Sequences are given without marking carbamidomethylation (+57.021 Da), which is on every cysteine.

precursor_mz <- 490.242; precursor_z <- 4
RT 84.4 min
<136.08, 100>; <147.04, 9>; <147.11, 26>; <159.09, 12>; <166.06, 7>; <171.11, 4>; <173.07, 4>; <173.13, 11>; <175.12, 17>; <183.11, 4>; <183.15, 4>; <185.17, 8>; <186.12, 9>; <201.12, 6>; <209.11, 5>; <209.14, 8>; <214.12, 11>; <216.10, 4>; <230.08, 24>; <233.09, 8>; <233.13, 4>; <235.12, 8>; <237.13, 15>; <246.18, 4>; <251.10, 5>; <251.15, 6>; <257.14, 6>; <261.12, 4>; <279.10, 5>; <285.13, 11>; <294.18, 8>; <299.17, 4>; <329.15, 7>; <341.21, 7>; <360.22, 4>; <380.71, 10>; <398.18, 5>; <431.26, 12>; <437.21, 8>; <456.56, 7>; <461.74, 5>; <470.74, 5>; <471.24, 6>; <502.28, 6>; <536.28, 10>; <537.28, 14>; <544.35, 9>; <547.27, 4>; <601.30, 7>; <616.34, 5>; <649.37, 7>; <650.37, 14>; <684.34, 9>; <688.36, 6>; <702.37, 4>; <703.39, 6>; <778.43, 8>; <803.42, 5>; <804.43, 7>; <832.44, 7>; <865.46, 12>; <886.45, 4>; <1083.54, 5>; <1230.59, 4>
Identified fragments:
147.11 y1
246.18 y2
360.22 y3
431.26 y4
544.35 y5
341.21 y6²⁺
1083.54 y10
684.34 y12²⁺
456.56 y12³⁺
279.10 b2
251.10 a2
299.17 int. LAN
329.15 int. DNV
136.08 immonium Y
Call: YDNVVHFDGETHLANVK
ID confidence: 0.99
Lower-ranked matches: nothing close
Modified residues: none
Chemical formula: C87H128N24O28
Monoisotopic mass: 1956.9330 Da
Intensity explained: 35%
Cleavages seen: 9 of 16
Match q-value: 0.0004
Organism: Caenorhabditis elegans
Order not fixed by the main ion series: Y1-D2, N3-V5, H6-F7, D8-T11

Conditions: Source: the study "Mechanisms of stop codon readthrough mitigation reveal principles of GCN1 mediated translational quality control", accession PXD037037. Species listed for the study: Caenorhabditis elegans and Homo sapiens. The digest was prepared with trypsin. Spectra were acquired by HCD fragmentation; the instrument was Q Exactive HF.